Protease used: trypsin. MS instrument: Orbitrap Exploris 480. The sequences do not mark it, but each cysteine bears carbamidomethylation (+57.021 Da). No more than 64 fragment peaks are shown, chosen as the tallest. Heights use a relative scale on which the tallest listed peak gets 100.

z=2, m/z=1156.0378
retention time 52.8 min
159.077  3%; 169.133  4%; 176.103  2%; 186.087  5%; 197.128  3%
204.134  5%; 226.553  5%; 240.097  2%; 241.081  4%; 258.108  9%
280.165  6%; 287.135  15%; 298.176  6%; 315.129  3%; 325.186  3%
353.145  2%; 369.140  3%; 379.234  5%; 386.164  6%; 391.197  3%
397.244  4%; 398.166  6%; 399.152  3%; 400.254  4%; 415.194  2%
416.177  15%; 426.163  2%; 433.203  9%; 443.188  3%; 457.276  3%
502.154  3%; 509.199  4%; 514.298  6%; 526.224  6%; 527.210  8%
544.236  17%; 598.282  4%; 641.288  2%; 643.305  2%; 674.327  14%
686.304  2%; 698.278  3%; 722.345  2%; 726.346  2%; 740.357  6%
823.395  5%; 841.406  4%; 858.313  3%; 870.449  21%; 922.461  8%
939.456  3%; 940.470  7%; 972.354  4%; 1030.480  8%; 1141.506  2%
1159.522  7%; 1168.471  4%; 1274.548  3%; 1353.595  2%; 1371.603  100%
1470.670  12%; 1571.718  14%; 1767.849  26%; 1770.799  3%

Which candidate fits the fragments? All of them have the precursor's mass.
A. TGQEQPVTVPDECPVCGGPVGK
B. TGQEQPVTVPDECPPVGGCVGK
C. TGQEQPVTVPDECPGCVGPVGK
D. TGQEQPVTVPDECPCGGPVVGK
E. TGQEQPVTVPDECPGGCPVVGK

A fits best. Compare the matched b and y ions: 22 for A, 18 for B, 20 for C, 18 for D and 18 for E.

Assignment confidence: confident
Interpreted peaks:
y13: 1371.60
y17: 1767.85
y9: 870.45
b5: 544.24
b4: 416.18
b3: 287.14
y15: 1571.72
y7: 674.33
y14: 1470.67
int(QE): 258.11
y10: 1030.48
b5-NH3: 527.21
b9-H2O: 922.46
y11: 1159.52
b9: 940.47
y6: 514.30
b7: 740.36
int(PVT-H2O): 280.17
int(QEQ): 386.16
b5-H2O: 526.22
int(PVT): 298.18
b4-H2O: 398.17
b8-H2O: 823.40
y2: 204.13
int(GQ): 186.09
y4: 400.25
int(PV-CO): 169.13
b8: 841.41
int(PVTV): 397.24
b2: 159.08
int(GQEQ): 443.19
int(PV): 197.13
y5: 457.28
y12: 1274.55
int(PDECPV): 698.28
b4-NH3: 399.15
int(GQE): 315.13
int(QPV): 325.19
y13-H2O: 1353.60
b7-H2O: 722.35
y13++: 686.30
y11-H2O: 1141.51
b6: 641.29
int(QE-H2O): 240.10